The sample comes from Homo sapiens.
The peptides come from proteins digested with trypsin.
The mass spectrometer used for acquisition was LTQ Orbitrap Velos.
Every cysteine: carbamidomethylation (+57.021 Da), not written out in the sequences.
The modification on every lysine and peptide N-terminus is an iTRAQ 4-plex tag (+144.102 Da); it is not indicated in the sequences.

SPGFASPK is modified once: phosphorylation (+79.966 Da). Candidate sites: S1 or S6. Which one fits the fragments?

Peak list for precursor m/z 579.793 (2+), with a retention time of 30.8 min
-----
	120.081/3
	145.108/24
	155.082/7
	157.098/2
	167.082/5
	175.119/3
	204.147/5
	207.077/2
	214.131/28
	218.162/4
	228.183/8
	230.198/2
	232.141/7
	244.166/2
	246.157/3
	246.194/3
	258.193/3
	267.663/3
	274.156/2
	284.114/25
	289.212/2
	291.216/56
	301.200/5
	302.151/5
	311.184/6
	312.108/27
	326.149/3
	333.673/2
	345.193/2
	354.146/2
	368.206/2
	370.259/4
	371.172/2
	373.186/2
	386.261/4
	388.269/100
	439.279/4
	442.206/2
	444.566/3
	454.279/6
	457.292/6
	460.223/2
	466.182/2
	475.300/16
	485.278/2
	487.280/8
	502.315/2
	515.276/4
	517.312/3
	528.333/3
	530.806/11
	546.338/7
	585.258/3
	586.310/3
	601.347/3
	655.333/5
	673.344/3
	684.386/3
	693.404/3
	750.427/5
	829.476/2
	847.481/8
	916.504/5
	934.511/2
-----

Take b1 at 312.108, y3 at 475.300 and y7 at 847.481: this evidence fits S1 and not S6. The site turns out to be S1: S(ph)PGFASPK.

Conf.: firm
Annotated peaks: 291.22 y1, 388.27 y2, 475.30 y3, 546.34 y4, 693.40 y5, 750.43 y6, 847.48 y7, 312.11 b1, 466.18 b3, 370.26 y2-H2O, 457.29 y3-H2O, 528.33 y4-H2O, 829.48 y7-H2O, 311.18 b2-H3PO4, 368.21 b3-H3PO4, 515.28 b4-H3PO4, 586.31 b5-H3PO4, 673.34 b6-H3PO4, 284.11 a1, 530.81 precursor-H3PO4²⁺, 155.08 internal PG, 302.15 internal PGF, 373.19 internal PGFA, 460.22 internal PGFAS, 120.08 F immonium, 145.11 tag ion